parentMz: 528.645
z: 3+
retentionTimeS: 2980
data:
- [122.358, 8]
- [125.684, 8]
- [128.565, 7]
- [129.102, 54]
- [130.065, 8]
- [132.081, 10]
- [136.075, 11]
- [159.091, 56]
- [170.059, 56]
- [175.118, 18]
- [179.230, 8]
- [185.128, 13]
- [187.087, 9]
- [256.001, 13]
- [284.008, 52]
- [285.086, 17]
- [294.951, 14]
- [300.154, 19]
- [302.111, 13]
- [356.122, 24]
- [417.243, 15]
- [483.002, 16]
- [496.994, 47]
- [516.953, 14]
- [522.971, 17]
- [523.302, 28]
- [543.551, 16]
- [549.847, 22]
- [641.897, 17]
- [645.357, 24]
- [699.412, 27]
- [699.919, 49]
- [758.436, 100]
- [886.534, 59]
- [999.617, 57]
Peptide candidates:
1) WDALVIKLEVIER [99%]
PTMs: none | Formula: C74H122N18O20 | Intensity explained: 52% | Organism: Homo sapiens | Residues the ladder does not order: A3-L4, E9-V10, I11-E12
Peak assignments: [(159.091, "immonium W"), (175.118, "y1"), (185.128, "int(AL)"), (300.154, "int(DAL)"), (302.111, "b2"), (417.243, "y3"), (522.971, "prec-NH3+++"), (523.302, "prec-NH3+++ isotope"), (549.847, "y9++"), (641.897, "y11++"), (645.357, "y5"), (699.412, "y12++"), (758.436, "y6"), (886.534, "y7"), (999.617, "y8")]

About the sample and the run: The material is from Homo sapiens. Cleavage enzyme: trypsin. The spectra were recorded with HCD fragmentation.